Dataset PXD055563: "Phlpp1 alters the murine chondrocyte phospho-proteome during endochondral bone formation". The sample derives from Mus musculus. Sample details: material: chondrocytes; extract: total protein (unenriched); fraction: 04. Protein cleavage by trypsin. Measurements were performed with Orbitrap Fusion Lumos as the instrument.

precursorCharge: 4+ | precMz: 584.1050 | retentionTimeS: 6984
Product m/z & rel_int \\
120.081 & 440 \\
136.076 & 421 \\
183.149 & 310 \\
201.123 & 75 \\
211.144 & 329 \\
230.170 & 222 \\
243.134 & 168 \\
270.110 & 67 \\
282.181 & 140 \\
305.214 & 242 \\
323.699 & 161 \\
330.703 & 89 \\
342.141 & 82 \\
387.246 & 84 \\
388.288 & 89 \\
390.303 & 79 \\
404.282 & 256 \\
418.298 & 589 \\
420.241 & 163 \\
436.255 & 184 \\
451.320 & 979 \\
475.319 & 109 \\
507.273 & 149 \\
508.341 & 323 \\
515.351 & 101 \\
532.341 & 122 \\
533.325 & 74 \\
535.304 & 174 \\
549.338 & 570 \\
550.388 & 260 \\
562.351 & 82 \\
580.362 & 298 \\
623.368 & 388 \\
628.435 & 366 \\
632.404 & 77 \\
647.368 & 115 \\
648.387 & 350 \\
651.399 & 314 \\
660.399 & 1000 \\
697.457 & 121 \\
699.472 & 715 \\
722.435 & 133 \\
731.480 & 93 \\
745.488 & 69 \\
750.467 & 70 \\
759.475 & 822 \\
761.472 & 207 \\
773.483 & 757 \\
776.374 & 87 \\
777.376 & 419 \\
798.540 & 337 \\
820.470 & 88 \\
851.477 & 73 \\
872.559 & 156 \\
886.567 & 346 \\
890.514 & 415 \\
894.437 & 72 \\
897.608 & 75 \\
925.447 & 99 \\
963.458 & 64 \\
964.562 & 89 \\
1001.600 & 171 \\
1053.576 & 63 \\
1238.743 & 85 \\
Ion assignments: 451.320 is y1, 508.341 is y2, 623.368 is y3, 722.435 is y4, 851.477 is y5, 964.562 is y6, 418.298 is b1, 515.351 is b2, 628.435 is b3, 699.472 is b4, 798.540 is b5, 897.608 is b6, 1238.743 is b10-H2O, 390.303 is a1, 282.181 is int. PLA, 305.214 is intact tag
Likeliest peptide: [+304.2071]-LPLAVVGSNTIIEVN[+0.9840]GK[+304.2071] (0.99)
Modified residues: a TMTpro tag on the N-terminus, deamidation on N15 and a TMTpro tag on K17
Elemental formula: C93[13C]14H183N21[15N]4O31
Monoisotopic mass: 2332.3863 Da
Bond coverage: 12 of 16
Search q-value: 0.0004
Protein's organism: Mus musculus